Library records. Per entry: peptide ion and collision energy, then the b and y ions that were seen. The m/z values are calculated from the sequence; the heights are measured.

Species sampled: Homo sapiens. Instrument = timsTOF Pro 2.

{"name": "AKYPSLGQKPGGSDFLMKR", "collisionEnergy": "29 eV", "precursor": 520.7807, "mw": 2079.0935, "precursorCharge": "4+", "peak_list": {"200.139": [0.40, "b2+"],"303.214": [0.10, "y2+"],"363.203": [0.74, "b3+"],"405.221": [0.90, "y6++"],"434.254": [0.64, "y3+"],"477.247": [0.73, "y8++"],"505.758": [1.00, "y9++"],"547.338": [0.50, "y4+"],"554.284": [0.37, "y10++"],"564.314": [0.19, "b11++"],"618.332": [0.74, "y11++"],"694.407": [0.38, "y5+"],"809.434": [0.37, "y6+"],"810.930": [0.58, "y15++"],"845.452": [0.63, "b8+"],"896.466": [0.10, "y7+"],"953.487": [0.20, "y8+"],"1010.509": [0.60, "y9+"],"1107.562": [0.29, "y10+"],"1235.656": [0.55, "y11+"]}}

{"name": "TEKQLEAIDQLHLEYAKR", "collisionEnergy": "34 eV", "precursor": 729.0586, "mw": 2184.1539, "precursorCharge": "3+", "peak_list": {"359.193": [0.47, "b3+"],"457.253": [0.49, "b8++"],"458.754": [0.59, "y7++"],"487.251": [1.00, "b4+"],"514.767": [0.81, "b9++"],"515.296": [0.47, "y8++"],"636.838": [0.16, "y10++"],"728.899": [0.45, "y12++"],"729.378": [0.12, "b6+"],"760.409": [0.49, "b13++"],"779.441": [0.40, "y6+"],"793.420": [0.76, "y13++"],"849.962": [0.85, "y14++"],"906.462": [0.30, "b15++"],"913.992": [0.38, "y15++"],"916.500": [0.11, "y7+"],"1028.526": [0.75, "b9+"],"1029.584": [1.00, "y8+"]}}

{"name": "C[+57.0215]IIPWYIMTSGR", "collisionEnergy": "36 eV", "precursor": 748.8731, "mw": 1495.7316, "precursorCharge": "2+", "peak_list": {"274.122": [0.35, "b2+"],"319.172": [0.57, "y3+"],"387.206": [0.20, "b3+"],"484.259": [0.24, "b4+"],"551.261": [0.88, "y5+"],"664.345": [0.21, "y6+"],"827.408": [0.41, "y7+"],"946.486": [0.32, "b7+"],"1013.487": [0.37, "y8+"],"1110.540": [1.00, "y9+"],"1223.624": [0.56, "y10+"]}}

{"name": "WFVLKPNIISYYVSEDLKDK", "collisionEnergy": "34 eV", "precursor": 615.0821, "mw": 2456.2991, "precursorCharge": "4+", "peak_list": {"262.140": [0.61, "y2+"],"390.235": [1.00, "y3+"],"503.319": [0.87, "y4+"],"546.307": [0.98, "b4+"],"548.780": [0.67, "y9++"],"618.346": [0.48, "y5+"],"674.402": [0.41, "b5+"],"747.388": [0.34, "y6+"],"834.420": [0.74, "y7+"],"933.489": [0.72, "y8+"],"1259.615": [0.16, "y10+"]}}

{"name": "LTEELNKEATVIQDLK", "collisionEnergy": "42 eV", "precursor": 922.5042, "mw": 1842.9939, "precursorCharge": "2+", "peak_list": {"260.197": [0.19, "y2+"],"473.224": [0.26, "b4+"],"503.282": [0.31, "y4+"],"586.308": [0.47, "b5+"],"616.366": [0.51, "y5+"],"700.351": [0.16, "b6+"],"715.435": [0.09, "y6+"],"816.483": [0.08, "y7+"],"828.446": [0.29, "b7+"],"887.520": [0.30, "y8+"],"1016.562": [0.20, "y9+"],"1028.526": [0.29, "b9+"],"1129.573": [0.26, "b10+"],"1144.657": [0.44, "y10+"],"1228.642": [1.00, "b11+"],"1258.700": [0.33, "y11+"],"1341.726": [0.17, "b12+"],"1469.785": [0.19, "b13+"],"1697.896": [0.09, "b15+"]}}

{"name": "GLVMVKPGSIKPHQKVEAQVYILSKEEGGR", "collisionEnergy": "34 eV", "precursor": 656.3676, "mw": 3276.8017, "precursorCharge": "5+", "peak_list": {"289.162": [0.23, "y3+"],"381.691": [0.74, "y7++"],"401.222": [0.42, "b4+"],"418.204": [0.61, "y4+"],"438.233": [0.40, "y8++"],"494.775": [0.42, "y9++"],"500.290": [0.23, "b5+"],"547.247": [0.74, "y5+"],"625.841": [1.00, "y11++"],"675.342": [0.42, "y6+"],"725.388": [0.36, "y13++"],"736.924": [0.49, "b14++"],"762.374": [0.64, "y7+"],"869.491": [0.21, "b9+"],"875.458": [0.21, "y8+"],"988.542": [0.09, "y9+"],"1084.577": [0.52, "y19++"],"1110.670": [0.36, "b11+"],"1151.605": [0.10, "y10+"],"1250.674": [0.21, "y11+"],"1449.770": [0.41, "y13+"],"1677.881": [0.33, "y15+"]}}

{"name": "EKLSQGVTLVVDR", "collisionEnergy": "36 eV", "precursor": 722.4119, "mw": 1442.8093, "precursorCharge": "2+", "peak_list": {"371.229": [0.40, "b3+"],"389.214": [0.71, "y3+"],"458.261": [0.13, "b4+"],"488.283": [0.49, "y4+"],"586.320": [0.27, "b5+"],"601.367": [0.35, "y5+"],"702.414": [0.80, "y6+"],"742.409": [0.12, "b7+"],"801.483": [0.12, "y7+"],"843.457": [0.15, "b8+"],"858.504": [1.00, "y8+"],"986.563": [0.13, "y9+"],"1073.595": [0.65, "y10+"],"1186.679": [0.59, "y11+"],"1269.705": [0.43, "b12+"]}}

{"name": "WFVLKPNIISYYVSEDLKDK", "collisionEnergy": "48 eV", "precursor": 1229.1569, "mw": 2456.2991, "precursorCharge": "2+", "peak_list": {"334.155": [1.00, "b2+"],"433.223": [0.53, "b3+"],"546.307": [0.23, "b4+"],"618.346": [0.20, "y5+"],"674.402": [0.10, "b5+"],"834.420": [0.23, "y7+"]}}